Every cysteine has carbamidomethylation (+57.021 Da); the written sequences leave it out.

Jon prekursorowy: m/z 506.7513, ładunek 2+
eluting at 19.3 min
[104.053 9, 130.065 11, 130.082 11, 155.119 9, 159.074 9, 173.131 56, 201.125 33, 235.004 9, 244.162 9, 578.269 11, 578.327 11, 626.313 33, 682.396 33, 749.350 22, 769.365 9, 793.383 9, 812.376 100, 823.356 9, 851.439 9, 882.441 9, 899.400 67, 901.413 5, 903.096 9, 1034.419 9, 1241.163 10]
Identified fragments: 626.313 -> y6 | 812.376 -> y8 | 899.400 -> y9 | 201.125 -> b2 | 173.131 -> a2 | 244.162 -> a3
Best hit: LSADSSFASK
Posterior probability: 0.90
Chemical formula: C43H69N11O17; Error: +0.7 ppm; Intensity explained: 58%; Backbone bonds with an ion: 3 of 9; From protein: Nicastrin (LOC101497966, A0A1S3E882); Protein positions: 97-106; Protein's organism: Cicer arietinum; Precursor neutral mass: 1011.488 Da; Order not fixed by the main ion series: A3-D4, S5-K10

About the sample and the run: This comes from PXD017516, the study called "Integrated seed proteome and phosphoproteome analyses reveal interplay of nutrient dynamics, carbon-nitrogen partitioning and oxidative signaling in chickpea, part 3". organism=Cicer arietinum. Sample details: material: seed; extract: TiO2 phosphopeptide enrichment. Protease for the digest: trypsin. MS used: TripleTOF 6600.